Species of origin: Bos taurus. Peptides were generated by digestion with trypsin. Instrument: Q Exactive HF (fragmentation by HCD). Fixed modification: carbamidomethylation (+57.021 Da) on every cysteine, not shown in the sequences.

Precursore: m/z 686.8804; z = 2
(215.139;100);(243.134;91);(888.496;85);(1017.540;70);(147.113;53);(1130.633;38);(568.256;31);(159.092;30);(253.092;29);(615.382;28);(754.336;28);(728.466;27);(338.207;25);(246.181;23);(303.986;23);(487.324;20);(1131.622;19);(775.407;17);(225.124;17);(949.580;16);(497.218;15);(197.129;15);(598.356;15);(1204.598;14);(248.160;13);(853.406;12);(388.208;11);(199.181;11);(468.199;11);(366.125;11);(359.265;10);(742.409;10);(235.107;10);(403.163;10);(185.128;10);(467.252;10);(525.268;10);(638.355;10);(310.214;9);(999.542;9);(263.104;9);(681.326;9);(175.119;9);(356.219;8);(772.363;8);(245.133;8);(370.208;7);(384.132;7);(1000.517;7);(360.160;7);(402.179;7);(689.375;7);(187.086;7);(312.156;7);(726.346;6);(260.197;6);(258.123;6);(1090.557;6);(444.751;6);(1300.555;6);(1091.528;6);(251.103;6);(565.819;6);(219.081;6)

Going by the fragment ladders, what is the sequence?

The precursor at m/z 686.8804 with charge 2+ has a neutral mass of 1371.746 Da.

y ladder, read from the C-terminal end, beginning with water plus a proton (19.018):
y1 147.113: +128.095 = K
y2 246.181: +99.068 = V
y3 359.265: +113.084 = L/I
y4 487.324: +128.059 = Q
y5 615.382: +128.058 = Q
y6 728.466: +113.084 = L/I
y7 888.496: +160.030 = C(+57.02)
y8 1017.540: +129.044 = E
y9 1130.633: +113.093 = L/I
Step from the final y ion to the whole peptide (MH+): 242.12 = a gap, perhaps E + L/I, or K + N, or N + Q

b series from the N-terminal end, starting value H+ (1.007):
b2 243.134: +242.127 = a gap, perhaps E + L/I, or K + N
b3 356.219: +113.085 = L/I

Partial sequence: (242.127 Da)LECLQQLVK. Any L could be I.

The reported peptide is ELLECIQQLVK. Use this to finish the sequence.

242.127 Da is EL, whose residues add up to 242.127.
Whole peptide: calculated 1371.743 Da, measured 1371.746.

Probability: 0.99
Fragment assignments: 147.113 = y1+ | 246.181 = y2+ | 359.265 = y3+ | 487.324 = y4+ | 615.382 = y5+ | 728.466 = y6+ | 888.496 = y7+ | 444.751 = y7++ | 1017.540 = y8+ | 1130.633 = y9+ | 565.819 = y9++ | 243.134 = b2+ | 356.219 = b3+ | 598.356 = y5-NH3+ | 1000.517 = y8-NH3+ | 225.124 = b2-H2O+ | 338.207 = b3-H2O+ | 467.252 = b4-H2O+ | 215.139 = a2+ | 370.208 = internal-IQQ | 402.179 = internal-CIQ | 403.163 = internal-LEC
Another precursor seems to contribute: HDMLAWVNDSLHLNYTK, charge 3, m/z 686.33; its peaks: 248.160 = y2+ | 253.092 = b2+ | 384.132 = b3+ | 497.218 = b4+ | 525.268 = y4+ | 568.256 = b5+ | 638.355 = y5+ | 754.336 = b6+ | 775.407 = y6+ | 853.406 = b7+ | 1090.557 = y9+ | 1204.598 = y10+